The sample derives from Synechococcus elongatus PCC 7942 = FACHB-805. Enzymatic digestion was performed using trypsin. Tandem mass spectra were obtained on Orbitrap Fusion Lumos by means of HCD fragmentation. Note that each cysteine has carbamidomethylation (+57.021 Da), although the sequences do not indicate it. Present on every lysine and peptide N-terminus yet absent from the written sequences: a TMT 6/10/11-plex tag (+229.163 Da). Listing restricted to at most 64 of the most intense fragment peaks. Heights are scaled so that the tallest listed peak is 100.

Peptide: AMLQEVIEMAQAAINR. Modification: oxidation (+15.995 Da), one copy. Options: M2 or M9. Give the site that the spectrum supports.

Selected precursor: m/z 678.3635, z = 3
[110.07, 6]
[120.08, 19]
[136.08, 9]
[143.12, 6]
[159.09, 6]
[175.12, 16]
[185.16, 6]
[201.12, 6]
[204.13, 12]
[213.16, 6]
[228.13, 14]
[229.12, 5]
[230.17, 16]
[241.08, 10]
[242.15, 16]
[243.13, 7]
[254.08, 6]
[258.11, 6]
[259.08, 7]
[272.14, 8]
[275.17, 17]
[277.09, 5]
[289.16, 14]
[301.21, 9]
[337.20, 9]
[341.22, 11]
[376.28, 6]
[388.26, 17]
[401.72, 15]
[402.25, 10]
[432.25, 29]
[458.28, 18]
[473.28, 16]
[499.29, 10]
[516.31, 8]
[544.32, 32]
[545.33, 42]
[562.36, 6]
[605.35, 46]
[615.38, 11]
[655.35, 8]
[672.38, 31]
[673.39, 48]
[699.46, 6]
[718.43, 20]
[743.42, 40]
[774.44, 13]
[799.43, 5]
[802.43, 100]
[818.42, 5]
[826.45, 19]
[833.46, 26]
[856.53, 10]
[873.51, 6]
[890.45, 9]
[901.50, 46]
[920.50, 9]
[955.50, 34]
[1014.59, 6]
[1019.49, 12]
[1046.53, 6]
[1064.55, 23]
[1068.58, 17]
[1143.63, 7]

A fit to b4 at 673.39, b5 at 802.43 and b6 at 901.50 is obtained with M9 and not with M2. The modified residue is M9: AMLQEVIEM[Oxidation]AQAAINR.

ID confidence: confident, 99%
Peak labels:
  175.12 y1
  289.16 y2
  402.25 y3
  473.28 y4
  544.32 y5
  672.38 y6
  743.42 y7
  890.45 y8
  1019.49 y9
  301.21 b1
  432.25 b2
  545.33 b3
  673.39 b4
  802.43 b5
  901.50 b6
  1014.59 b7
  1143.63 b8
  272.14 y2-17
  655.35 y6-17
  826.45 y8-64
  955.50 y9-64
  1068.58 y10-64
  774.44 a5
  873.51 a6
  185.16 int(VI-28)
  201.12 int(EV-28)
  213.16 int(VI)
  228.13 int(IN)
  229.12 int(EV)
  242.15 int(LQ)
  243.13 int(IE)
  258.11 int(QE)
  259.08 int(EM[Oxidation]-18)
  277.09 int(EM[Oxidation])
  230.17 tag ion